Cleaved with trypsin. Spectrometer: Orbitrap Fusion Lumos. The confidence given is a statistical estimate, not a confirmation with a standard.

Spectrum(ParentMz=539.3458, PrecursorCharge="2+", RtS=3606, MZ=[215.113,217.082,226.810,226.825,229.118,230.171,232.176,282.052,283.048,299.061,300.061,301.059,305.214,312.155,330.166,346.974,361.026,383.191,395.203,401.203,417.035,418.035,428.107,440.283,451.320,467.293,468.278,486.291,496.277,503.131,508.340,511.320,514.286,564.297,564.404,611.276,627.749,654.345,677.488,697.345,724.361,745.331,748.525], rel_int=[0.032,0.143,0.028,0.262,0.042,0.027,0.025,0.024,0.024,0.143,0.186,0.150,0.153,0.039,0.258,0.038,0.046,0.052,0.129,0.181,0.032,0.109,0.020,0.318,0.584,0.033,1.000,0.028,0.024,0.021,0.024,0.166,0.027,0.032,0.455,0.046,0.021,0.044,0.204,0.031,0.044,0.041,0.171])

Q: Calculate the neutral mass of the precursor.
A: It comes to 1076.677 Da, via (m/z − 1.00728) × 2.

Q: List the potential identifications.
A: TDIALIK(tmtpro) (confidence 0.98)

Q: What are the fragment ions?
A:
- 451.320: y1
- 564.404: y2
- 330.166: b3
- 677.488: y3
- 401.203: b4
- 748.525: y4
- 305.214: whole tag
- 217.082: b2
- 383.191: b4-H2O
- 312.155: b3-H2O
- 486.291: a5
- 514.286: b5
- 496.277: b5-H2O

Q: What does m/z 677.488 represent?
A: The peak at m/z 677.488 is assigned to y3, which represents the last 3 residues (LIK), charge 1+.

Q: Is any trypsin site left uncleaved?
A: None were missed.